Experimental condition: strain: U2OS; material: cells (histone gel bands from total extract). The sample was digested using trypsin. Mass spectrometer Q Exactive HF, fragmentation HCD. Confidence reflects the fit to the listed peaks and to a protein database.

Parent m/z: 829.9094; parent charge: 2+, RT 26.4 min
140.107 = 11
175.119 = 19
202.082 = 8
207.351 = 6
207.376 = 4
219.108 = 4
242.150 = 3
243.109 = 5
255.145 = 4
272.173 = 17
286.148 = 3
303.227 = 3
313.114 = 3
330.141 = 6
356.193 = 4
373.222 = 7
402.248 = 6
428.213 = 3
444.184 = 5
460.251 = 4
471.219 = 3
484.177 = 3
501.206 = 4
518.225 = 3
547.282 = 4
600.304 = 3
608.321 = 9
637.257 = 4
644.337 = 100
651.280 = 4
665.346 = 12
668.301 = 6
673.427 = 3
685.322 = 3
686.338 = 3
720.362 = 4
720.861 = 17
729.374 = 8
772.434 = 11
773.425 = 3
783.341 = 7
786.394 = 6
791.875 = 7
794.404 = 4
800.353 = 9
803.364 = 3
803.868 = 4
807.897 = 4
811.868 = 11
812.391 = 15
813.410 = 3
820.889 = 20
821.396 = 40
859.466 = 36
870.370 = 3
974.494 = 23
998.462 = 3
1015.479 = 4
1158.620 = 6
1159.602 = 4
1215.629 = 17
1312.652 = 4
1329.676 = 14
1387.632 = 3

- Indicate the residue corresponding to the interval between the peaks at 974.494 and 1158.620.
  The step is 184.126; lysine (K) with propionylation has residue mass 184.121 and matches it.

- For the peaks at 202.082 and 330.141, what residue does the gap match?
  It works out to 128.059, which fits glutamine (Q) (residue mass 128.059).

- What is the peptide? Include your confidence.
  SNQNGK[+56.0262]DSKPSSTPR
Confidence in the match: 90%
Close rivals: -

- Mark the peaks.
  y1 at 175.119; b2 at 202.082; internal GK[+56.0262] at 242.150; internal NQ at 243.109; y2-NH3 at 255.145; y2 at 272.173; b3-NH3 at 313.114; b3 at 330.141; y3-NH3 at 356.193; y3 at 373.222; internal DSKP at 428.213; b4 at 444.184; y4 at 460.251; internal NGK[+56.0262]D at 471.219; b5-NH3 at 484.177; b5 at 501.206; y5 at 547.282; y11²⁺ at 608.321; y6 at 644.337; y12²⁺ at 665.346; b6-NH3 at 668.301; b6 at 685.322; y13-H2O²⁺ at 720.362; y13-NH3²⁺ at 720.861; y13²⁺ at 729.374; y7 at 772.434; y14²⁺ at 786.394; b7 at 800.353; prec-NH3²⁺ at 821.396; y8 at 859.466; b8-NH3 at 870.370; y9 at 974.494; b9-NH3 at 998.462; b9 at 1015.479; y10 at 1158.620; y11 at 1215.629; y12-NH3 at 1312.652; y12 at 1329.676; b13 at 1387.632

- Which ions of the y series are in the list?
  y1, y2, y3, y4, y5, y6, y7, y8, y9, y10, y11, y12, y13 and y14.

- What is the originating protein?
  Nucleophosmin (NPM1, P06748), residues 207 to 221.

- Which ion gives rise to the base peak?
  Peak m/z 644.337 -> y6: the last 6 residues (PSSTPR), charge 1+.

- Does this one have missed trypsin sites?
  Missed cleavages: none.